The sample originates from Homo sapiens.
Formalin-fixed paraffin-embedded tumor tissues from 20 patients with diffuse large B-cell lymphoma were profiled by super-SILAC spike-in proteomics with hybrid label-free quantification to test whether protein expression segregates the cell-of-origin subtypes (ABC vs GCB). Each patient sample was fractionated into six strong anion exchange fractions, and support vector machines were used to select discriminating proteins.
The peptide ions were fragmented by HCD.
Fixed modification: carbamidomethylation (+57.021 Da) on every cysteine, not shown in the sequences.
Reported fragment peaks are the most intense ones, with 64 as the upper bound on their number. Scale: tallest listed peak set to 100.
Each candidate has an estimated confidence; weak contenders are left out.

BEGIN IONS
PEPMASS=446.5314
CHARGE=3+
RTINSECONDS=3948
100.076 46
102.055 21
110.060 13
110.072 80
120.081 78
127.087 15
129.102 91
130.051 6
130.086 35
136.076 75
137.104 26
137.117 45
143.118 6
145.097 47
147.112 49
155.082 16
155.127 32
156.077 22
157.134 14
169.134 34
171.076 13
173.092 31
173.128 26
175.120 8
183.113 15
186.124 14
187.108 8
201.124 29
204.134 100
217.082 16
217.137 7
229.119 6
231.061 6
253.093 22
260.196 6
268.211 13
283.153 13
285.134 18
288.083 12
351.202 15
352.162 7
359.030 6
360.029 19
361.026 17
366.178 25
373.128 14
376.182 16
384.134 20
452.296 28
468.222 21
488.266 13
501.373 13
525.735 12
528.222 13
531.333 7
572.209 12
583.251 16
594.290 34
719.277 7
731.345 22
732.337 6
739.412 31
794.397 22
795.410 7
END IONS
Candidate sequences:
1. ATDDGFHFAGDGK: 0.99
PTMs: none
Monoisotopic mass: 1336.5684 Da
Precursor error: +3.0 ppm
Explained intensity: 47%
Observed mass: 1336.572 Da
Identified fragments: 110.072: imm. H, 120.081: imm. F, 129.102: y1-H2O, 130.086: y1-NH3, 145.097: a2, 147.112: y1, 155.082: b2-H2O, 173.092: b2, 186.124: y2-H2O, 187.108: y2-NH3, 204.134: y2, 288.083: int(DDG), 366.178: y7²⁺, 376.182: y4, 468.222: y9²⁺, 525.735: y10²⁺, 583.251: y11²⁺, 594.290: y6, 731.345: y7